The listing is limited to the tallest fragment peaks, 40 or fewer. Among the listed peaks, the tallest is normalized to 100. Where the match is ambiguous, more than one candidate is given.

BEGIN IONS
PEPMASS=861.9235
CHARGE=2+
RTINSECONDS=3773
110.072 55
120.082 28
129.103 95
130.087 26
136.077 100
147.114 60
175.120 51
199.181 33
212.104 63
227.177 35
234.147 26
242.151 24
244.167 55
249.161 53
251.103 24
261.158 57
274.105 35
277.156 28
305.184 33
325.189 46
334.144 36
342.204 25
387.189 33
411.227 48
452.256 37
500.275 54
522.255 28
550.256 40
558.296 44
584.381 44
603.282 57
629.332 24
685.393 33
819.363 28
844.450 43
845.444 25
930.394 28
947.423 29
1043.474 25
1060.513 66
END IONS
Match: LYSDAIIQTDNNNNK
Certainty: 99%
Competing matches: -
Chemical formula: C72H115N21O28
Monoisotopic mass: 1721.8220 Da
Share of listed intensity explained: 47%
Bonds covered: 8 of 14
Source protein: Pex17p (PEX17, A0A1D8PI79)
Stretches of unproven order: L1-Y2, S3-A5, T9-D10
Annotated peaks: [(147.114, "y1"), (261.158, "y2"), (603.282, "y5"), (819.363, "y7"), (947.423, "y8"), (1060.513, "y9"), (277.156, "b2"), (550.256, "b5"), (129.103, "y1-H2O"), (130.087, "y1-NH3"), (930.394, "y8-NH3"), (1043.474, "y9-NH3"), (249.161, "a2"), (522.255, "a5"), (274.105, "internal SDA"), (387.189, "internal SDAI"), (136.077, "imm(Y)")]

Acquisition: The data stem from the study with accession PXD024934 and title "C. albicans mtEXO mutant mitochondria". Species of origin: Candida albicans. Conditions of this sample: material: isolated mitochondria; extract: FASP trypsin digest. Proteins were subjected to digestion with trypsin. Fragmentation: HCD; instrument: LTQ Orbitrap Elite.